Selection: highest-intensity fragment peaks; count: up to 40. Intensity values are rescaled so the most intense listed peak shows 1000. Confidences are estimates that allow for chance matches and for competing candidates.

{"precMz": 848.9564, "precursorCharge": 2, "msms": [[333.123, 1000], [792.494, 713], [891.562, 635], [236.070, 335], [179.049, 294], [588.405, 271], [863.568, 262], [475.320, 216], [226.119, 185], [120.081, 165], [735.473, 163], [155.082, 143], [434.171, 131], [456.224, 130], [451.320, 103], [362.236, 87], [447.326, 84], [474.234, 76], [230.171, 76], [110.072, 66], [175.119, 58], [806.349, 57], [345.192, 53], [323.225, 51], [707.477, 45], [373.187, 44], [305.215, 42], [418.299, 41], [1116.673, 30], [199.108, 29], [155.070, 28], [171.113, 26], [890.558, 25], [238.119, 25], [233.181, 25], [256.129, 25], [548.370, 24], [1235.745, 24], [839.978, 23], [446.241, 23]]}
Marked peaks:
mz,ion
120.081,immonium F
155.082,internal PG
171.113,internal TP-CO
179.049,y1
199.108,internal TP
226.119,internal PGA
236.070,y2
238.119,internal TPG-H2O
256.129,internal TPG
305.215,cleaved tag
333.123,y3
362.236,b1
373.187,internal PGAF
434.171,y4
447.326,a2
474.234,internal PGAFT
475.320,b2
588.405,b3
707.477,a4
735.473,b4
792.494,b5
806.349,y8
863.568,a6
891.562,b6
1116.673,b9
Call: (tmtpro)-GILFGVPGAFTPGC(cam) - 99%
Modified residues: a TMTpro tag on the N-terminus and carbamidomethylation on C14
Theoretical neutral mass: 1695.8979 Da
Explained intensity: 87%
Cleavages seen: 11 of 13
From protein: Peroxiredoxin-5 (PRDX5, A0A9F2R2Y3)
Protein positions: 35-48
Species: Python bivittatus
Neutral mass: 1695.898 Da
Order taken from the database: P7-A9

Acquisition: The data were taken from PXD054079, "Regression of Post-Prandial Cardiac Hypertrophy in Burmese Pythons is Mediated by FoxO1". The sample under study is from Python bivittatus. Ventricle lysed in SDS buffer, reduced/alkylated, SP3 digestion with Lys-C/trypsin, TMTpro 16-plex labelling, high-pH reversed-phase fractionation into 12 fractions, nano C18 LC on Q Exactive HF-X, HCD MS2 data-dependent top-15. Conditions of this sample: material: heart ventricle tissue; mixed: pooled feeding timepoints (TMT multiplex). enzyme=trypsin. Source instrument: Q Exactive HF-X. Fragment peaks have been charge-reduced to 1+ wherever their charge could be determined.